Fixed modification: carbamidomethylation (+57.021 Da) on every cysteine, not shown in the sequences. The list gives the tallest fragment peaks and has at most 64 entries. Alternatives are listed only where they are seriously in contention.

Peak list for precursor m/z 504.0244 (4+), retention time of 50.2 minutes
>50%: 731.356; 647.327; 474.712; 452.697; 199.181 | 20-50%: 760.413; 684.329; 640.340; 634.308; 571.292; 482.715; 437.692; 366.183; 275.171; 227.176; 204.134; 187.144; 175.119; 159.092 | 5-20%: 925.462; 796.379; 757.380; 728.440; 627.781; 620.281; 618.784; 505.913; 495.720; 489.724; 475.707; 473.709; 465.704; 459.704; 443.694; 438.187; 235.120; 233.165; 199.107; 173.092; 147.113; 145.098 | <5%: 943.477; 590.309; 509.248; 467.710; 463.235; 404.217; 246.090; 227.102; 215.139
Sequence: ILTAAQHPHLSIPETEAGK (90%)
Modifications: none; Calculated monoisotopic mass: 2012.0691 Da; Mass error: -0.3 ppm; Explained intensity: 25%; Neutral mass: 2012.068 Da; Residues whose order the peaks leave open: T3-I12, E14-T15
Peak labels:
  147.113 y1
  199.181 a2
  204.134 y2
  227.176 b2
  275.171 y3
  366.183 y7^2
  404.217 y4
  634.308 y6
  731.356 y7

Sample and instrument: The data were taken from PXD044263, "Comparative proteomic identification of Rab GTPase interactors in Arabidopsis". Species sampled: Arabidopsis thaliana. Conditions of this sample: strain: Col-0; material: roots; treatment: naphthyl acetic acid; dose: 5 µM; time: 3 days after treatment (17 days growth); medium: 0.3x Murashige and Skoog, 1% sucrose, liquid; extract: anti-GFP co-immunoprecipitation of crosslinked microsomes. Digestion enzyme: trypsin. The instrument used was Q Exactive.